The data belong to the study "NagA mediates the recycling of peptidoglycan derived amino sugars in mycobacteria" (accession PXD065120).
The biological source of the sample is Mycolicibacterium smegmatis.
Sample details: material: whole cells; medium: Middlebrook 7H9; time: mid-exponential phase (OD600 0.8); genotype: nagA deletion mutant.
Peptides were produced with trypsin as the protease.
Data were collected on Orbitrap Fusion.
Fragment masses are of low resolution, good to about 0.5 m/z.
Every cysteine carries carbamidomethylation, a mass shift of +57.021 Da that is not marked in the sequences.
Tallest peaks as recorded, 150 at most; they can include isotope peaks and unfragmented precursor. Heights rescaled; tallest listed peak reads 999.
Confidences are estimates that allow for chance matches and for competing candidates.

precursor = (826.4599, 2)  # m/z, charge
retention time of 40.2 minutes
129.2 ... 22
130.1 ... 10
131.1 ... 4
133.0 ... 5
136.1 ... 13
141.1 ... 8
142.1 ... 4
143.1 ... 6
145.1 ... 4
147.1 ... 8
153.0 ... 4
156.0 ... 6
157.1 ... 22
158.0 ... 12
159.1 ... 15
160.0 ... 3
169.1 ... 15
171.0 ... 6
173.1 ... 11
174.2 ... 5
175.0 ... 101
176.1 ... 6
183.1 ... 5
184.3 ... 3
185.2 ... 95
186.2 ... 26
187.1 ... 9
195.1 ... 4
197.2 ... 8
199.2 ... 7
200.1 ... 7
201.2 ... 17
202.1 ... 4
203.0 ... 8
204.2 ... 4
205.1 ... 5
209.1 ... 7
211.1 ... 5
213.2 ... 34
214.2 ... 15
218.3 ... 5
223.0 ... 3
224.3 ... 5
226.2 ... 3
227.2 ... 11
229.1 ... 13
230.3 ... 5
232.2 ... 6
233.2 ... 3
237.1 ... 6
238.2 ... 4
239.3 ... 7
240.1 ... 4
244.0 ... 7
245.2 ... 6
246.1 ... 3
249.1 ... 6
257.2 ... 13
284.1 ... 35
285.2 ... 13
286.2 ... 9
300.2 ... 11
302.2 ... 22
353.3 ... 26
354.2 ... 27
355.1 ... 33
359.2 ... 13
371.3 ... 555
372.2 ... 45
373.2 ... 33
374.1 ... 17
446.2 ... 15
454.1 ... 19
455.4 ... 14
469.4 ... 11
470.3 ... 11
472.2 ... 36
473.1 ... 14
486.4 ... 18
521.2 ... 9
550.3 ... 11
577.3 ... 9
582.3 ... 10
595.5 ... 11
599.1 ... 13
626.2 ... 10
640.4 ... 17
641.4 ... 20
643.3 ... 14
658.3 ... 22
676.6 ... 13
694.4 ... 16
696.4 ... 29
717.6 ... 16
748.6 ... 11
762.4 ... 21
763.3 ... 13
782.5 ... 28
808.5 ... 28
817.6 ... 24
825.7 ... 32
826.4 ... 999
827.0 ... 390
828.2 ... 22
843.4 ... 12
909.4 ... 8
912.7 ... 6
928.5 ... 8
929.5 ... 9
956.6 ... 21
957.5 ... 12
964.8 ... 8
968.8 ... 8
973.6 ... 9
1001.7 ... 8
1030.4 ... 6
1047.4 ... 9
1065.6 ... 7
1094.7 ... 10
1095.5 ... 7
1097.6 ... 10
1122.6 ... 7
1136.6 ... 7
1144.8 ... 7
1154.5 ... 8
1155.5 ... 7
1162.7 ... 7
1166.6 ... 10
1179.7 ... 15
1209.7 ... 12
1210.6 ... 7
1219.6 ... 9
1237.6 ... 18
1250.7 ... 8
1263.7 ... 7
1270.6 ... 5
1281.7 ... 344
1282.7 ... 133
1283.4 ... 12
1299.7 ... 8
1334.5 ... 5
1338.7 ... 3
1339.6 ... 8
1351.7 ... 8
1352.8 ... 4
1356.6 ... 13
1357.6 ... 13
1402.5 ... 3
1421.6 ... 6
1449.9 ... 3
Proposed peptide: ALVTAGGTREPLDPVR
Confidence in the match: 0.90
Next best: n/a
Mods: none
Formula: C71H122N22O23
Monoisotopic mass: 1650.9053 Da
Share of listed intensity explained: 36%
Bonds covered: 6 of 15
Protein's organism: Mycolicibacterium smegmatis
Order taken from the database: A1-L2, T4-E10, P11-L12, P14-V15
Fragment annotation:
  175.0 y(1)+
  185.2 b(2)+
  257.2 y(2)-NH3+
  284.1 b(3)+
  353.3 y(3)-H2O+
  354.2 y(3)-NH3+
  371.3 y(3)+
  372.2 y(3)+ 13C
  469.4 y(4)-NH3+
  486.4 y(4)+
  696.4 y(6)+
  808.5 y(7)-NH3+
  817.6 precursor-H2O++
  956.6 b(10)+
  957.5 b(10)+ 13C
  1179.7 y(11)-NH3+
  1281.7 b(13)+
  1282.7 b(13)+ 13C